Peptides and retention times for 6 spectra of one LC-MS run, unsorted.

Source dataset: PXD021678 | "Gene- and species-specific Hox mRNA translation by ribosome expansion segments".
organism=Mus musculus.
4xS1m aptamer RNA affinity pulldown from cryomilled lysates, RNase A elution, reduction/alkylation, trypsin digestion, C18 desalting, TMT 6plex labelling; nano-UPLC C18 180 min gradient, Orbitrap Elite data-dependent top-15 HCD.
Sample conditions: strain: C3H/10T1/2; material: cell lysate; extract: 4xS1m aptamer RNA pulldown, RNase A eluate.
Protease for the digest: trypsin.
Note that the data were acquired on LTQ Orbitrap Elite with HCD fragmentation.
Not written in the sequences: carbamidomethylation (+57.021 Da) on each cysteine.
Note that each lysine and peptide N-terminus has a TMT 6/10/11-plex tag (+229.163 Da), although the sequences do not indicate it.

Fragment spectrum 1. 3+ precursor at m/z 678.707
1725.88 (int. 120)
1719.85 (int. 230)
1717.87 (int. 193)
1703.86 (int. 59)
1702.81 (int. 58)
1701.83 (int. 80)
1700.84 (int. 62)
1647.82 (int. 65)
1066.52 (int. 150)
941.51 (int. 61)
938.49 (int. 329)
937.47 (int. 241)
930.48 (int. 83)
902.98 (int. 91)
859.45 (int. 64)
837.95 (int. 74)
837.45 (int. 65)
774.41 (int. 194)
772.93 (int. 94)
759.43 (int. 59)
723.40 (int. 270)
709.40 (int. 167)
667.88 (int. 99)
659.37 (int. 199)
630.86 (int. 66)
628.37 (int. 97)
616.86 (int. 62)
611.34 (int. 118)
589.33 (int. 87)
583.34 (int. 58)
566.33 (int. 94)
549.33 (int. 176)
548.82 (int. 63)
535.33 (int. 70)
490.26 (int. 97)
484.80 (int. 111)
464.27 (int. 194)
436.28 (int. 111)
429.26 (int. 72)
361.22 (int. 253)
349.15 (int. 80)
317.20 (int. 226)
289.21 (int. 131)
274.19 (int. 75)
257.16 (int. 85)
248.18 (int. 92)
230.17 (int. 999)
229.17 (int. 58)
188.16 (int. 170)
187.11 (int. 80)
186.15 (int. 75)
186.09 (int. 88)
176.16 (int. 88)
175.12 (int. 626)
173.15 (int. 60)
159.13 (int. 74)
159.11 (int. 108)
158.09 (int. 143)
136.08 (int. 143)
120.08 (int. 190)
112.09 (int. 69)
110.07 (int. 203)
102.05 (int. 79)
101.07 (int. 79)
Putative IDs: {"SFFKEYGQVESVR": "99%"}
Explained peaks:
- 101.07: immonium Q
- 102.05: immonium E
- 112.09: immonium R-NH3
- 120.08: immonium F
- 136.08: immonium Y
- 158.09: y1-NH3
- 159.11: internal SV-CO
- 175.12: y1
- 186.09: internal GQ
- 187.11: internal SV
- 230.17: tag ion
- 257.16: y2-NH3
- 274.19: y2
- 289.21: a1
- 317.20: b1
- 349.15: internal YGQ
- 361.22: y3
- 436.28: a2
- 464.27: b2
- 484.80: b4++
- 490.26: y4
- 549.33: b5++
- 583.34: a3
- 589.33: y5
- 611.34: b3
- 630.86: b6++
- 659.37: b7++
- 723.40: b8++
- 772.93: b9++
- 774.41: y7
- 837.45: b10++
- 837.95: b10++ iso1
- 859.45: y12++
- 937.47: y8
- 1066.52: y9
Eluted at 149.6 min

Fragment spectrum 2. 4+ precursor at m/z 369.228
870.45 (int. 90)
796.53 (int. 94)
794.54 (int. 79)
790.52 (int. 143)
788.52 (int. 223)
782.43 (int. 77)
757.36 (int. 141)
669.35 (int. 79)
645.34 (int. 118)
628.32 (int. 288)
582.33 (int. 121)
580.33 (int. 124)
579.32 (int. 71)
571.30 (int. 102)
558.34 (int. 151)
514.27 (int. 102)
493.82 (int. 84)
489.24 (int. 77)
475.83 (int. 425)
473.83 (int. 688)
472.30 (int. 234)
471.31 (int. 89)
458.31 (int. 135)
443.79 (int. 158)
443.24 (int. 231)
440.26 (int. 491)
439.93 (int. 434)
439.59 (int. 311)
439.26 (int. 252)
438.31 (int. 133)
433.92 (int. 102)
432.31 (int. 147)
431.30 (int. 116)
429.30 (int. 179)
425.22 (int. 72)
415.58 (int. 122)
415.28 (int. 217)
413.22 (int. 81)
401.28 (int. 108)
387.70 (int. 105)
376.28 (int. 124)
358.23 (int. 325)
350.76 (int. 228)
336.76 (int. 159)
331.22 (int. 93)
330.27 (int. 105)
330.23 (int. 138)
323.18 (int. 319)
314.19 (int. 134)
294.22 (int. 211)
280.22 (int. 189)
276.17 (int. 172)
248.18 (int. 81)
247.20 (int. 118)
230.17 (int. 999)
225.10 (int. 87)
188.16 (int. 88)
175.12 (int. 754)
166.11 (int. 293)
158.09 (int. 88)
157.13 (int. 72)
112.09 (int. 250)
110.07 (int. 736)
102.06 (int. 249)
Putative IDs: {"KLEGGAERR": "99%"}
Explained peaks:
- 102.06: immonium E
- 112.09: immonium R-NH3
- 158.09: y1-NH3
- 166.11: y2++
- 175.12: y1
- 230.17: tag ion
- 294.22: b1++
- 314.19: y2-NH3
- 323.18: y6++
- 331.22: y2
- 350.76: b2++
- 387.70: y7++
- 415.28: b3++
- 443.24: y3-NH3
- 443.79: b4++
- 472.30: b5++
- 514.27: y4-NH3
- 571.30: y5-NH3
- 628.32: y6-NH3
- 645.34: y6
- 757.36: y7-NH3
- 870.45: y8-NH3
Eluted at 109.4 min

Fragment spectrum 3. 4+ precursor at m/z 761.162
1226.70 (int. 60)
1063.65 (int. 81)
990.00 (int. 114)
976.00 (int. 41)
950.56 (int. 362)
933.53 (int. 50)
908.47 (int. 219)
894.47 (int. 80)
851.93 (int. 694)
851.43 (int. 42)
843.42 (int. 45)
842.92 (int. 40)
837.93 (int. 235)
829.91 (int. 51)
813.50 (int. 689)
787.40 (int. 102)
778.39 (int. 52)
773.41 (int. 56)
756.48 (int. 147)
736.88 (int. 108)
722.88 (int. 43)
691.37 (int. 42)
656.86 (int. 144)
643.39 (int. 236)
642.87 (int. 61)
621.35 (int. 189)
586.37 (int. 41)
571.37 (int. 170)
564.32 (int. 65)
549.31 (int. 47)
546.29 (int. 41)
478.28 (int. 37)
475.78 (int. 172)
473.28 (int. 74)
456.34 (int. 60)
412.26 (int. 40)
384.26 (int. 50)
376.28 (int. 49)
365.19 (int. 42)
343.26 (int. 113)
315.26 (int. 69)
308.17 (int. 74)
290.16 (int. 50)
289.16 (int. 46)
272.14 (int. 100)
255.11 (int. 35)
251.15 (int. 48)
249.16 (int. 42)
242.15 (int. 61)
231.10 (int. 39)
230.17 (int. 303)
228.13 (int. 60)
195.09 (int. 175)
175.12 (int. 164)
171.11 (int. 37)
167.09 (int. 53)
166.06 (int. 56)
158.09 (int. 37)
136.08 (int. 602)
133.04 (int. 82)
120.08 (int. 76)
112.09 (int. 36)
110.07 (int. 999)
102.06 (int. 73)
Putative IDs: {"LLDGGTRGQNACTEIYIHGLGLAINR": "99%"}
Explained peaks:
- 102.06: immonium E
- 110.07: immonium H
- 112.09: immonium R-NH3
- 133.04: immonium C(cam)
- 136.08: immonium Y
- 158.09: y1-NH3
- 167.09: internal HG-CO
- 171.11: internal GL
- 175.12: y1
- 195.09: internal HG
- 228.13: internal IN
- 230.17: tag ion
- 231.10: internal TE
- 242.15: internal GLA
- 251.15: internal IH
- 272.14: y2-NH3
- 289.16: y2
- 308.17: internal IHG
- 315.26: a1
- 343.26: b1
- 365.19: internal HGLG
- 412.26: internal LAIN
- 456.34: b2
- 473.28: y4
- 475.78: y9++
- 564.32: b9++
- 571.37: b3
- 586.37: y5
- 621.35: b10++
- 643.39: y6
- 656.86: b11++
- 736.88: b12++
- 756.48: y7
- 778.39: b13-H2O++
- 787.40: b13++
- 813.50: y8
- 842.92: b14-H2O++
- 843.42: b14-NH3++
- 851.93: b14++
- 908.47: b15++
- 933.53: y9-NH3
- 950.56: y9
- 990.00: b16++
- 1063.65: y10
- 1226.70: y11
Eluted at 170.9 min

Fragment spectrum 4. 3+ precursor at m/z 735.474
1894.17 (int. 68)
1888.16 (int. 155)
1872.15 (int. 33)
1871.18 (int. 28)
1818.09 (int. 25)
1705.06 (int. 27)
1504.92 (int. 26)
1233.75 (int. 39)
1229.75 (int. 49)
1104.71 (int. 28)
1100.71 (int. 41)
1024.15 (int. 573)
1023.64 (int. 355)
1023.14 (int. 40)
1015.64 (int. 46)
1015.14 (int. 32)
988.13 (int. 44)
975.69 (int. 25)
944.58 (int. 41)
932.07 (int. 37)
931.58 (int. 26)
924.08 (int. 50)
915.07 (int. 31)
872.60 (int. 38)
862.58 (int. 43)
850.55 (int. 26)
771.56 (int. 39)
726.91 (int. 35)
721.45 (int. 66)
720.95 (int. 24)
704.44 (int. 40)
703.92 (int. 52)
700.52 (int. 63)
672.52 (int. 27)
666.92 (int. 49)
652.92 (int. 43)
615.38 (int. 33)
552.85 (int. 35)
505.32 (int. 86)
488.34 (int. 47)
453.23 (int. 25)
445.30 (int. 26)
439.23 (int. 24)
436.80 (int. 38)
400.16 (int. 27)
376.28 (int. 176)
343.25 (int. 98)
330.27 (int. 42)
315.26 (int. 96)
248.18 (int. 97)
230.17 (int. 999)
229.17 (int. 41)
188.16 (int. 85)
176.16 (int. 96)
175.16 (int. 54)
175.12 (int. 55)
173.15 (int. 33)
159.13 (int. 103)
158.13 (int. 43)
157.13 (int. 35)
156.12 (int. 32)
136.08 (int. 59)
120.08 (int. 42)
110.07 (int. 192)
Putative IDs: {"IKATVEELKEK": "99%"}
Explained peaks:
- 230.17: tag ion
- 315.26: a1
- 343.25: b1
- 376.28: y1
- 436.80: b4++
- 488.34: y4++
- 505.32: y2
- 552.85: y5++
- 615.38: b7++
- 666.92: y7++
- 672.52: a2
- 700.52: b2
- 771.56: b3
- 850.55: b9++
- 862.58: y3
- 872.60: b4
- 915.07: b10++
- 931.58: y10++
- 932.07: y10++ iso1
- 1100.71: b6
- 1104.71: y5
- 1229.75: b7
- 1233.75: y6
- 1504.92: y9
Eluted at 153.4 min

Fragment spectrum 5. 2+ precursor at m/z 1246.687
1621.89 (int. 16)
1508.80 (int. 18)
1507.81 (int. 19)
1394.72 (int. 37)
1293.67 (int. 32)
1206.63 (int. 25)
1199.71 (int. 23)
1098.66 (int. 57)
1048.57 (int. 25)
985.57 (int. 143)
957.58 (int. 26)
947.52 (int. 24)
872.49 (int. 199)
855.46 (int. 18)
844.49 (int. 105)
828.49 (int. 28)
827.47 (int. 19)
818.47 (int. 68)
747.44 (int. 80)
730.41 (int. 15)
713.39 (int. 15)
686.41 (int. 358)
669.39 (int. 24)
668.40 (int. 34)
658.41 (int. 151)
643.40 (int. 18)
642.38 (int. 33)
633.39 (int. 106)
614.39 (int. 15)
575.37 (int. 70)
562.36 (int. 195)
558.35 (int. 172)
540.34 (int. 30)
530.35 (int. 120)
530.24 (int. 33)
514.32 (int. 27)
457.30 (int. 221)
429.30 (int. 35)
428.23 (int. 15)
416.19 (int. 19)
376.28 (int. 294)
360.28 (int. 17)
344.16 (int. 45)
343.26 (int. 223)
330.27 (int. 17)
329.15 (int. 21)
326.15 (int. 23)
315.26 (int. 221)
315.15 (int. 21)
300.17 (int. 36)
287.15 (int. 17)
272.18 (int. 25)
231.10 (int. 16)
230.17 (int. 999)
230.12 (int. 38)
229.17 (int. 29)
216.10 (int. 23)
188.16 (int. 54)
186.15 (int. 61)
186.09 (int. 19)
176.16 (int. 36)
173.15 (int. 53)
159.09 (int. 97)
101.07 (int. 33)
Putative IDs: {"INTQWLLTSGTTEANAWK": "99%"}
Explained peaks:
- 101.07: immonium Q
- 159.09: immonium W
- 186.09: internal AN
- 216.10: internal NT
- 230.12: internal TQ
- 230.17: tag ion
- 231.10: internal TE
- 272.18: internal WL-CO
- 300.17: internal WL
- 315.26: a1
- 326.15: internal NTQ-H2O
- 343.26: b1
- 344.16: internal NTQ
- 376.28: y1
- 416.19: internal TQW
- 428.23: internal QWL
- 429.30: a2
- 457.30: b2
- 530.24: internal NTQW
- 530.35: a3
- 540.34: b3-H2O
- 558.35: b3
- 562.36: y2
- 633.39: y3
- 658.41: a4
- 668.40: b4-H2O
- 686.41: b4
- 730.41: y4-NH3
- 747.44: y4
- 818.47: y5
- 844.49: a5
- 855.46: b5-NH3
- 872.49: b5
- 947.52: y6
- 957.58: a6
- 985.57: b6
- 1048.57: y7
- 1098.66: b7
- 1199.71: b8
- 1206.63: y9
- 1293.67: y10
- 1394.72: y11
- 1507.81: y12
Eluted at 187.5 min

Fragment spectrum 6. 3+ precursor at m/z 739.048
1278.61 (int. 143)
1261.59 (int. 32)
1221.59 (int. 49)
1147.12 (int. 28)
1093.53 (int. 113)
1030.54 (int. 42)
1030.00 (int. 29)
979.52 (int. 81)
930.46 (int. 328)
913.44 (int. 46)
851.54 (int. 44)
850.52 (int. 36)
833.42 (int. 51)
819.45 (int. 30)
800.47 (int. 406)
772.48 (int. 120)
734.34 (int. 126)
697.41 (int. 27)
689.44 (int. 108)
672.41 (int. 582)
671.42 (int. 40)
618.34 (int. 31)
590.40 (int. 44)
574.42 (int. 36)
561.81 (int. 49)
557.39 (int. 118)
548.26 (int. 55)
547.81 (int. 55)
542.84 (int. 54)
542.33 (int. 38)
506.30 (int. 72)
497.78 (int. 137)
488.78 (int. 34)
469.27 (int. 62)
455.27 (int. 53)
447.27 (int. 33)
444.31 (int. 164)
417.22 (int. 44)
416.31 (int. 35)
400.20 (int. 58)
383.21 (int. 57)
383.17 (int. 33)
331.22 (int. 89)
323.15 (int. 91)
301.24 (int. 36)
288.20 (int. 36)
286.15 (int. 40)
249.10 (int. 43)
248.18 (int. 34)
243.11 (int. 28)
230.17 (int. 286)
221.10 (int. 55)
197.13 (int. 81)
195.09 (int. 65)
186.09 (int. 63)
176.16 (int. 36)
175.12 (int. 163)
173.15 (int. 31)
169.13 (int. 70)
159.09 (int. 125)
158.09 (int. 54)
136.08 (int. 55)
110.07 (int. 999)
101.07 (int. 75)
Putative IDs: {"TLLDQHGQYPVWMNQR": "99%"}
Explained peaks:
- 101.07: immonium Q
- 110.07: immonium H
- 136.08: immonium Y
- 158.09: y1-NH3
- 159.09: immonium W
- 169.13: internal PV-CO
- 175.12: y1
- 186.09: internal GQ
- 195.09: internal HG
- 197.13: internal PV
- 230.17: tag ion
- 243.11: internal NQ
- 286.15: y2-NH3
- 323.15: internal QHG
- 331.22: b1
- 383.21: internal PVW
- 400.20: y3-NH3
- 416.31: a2
- 417.22: y3
- 444.31: b2
- 469.27: b6++
- 488.78: b7-H2O++
- 497.78: b7++
- 548.26: y4
- 557.39: b3
- 561.81: b8++
- 672.41: b4
- 734.34: y5
- 772.48: a5
- 800.47: b5
- 833.42: y6
- 913.44: y7-NH3
- 930.46: y7
- 1093.53: y8
- 1221.59: y9
- 1261.59: y10-NH3
- 1278.61: y10
Eluted at 154.6 min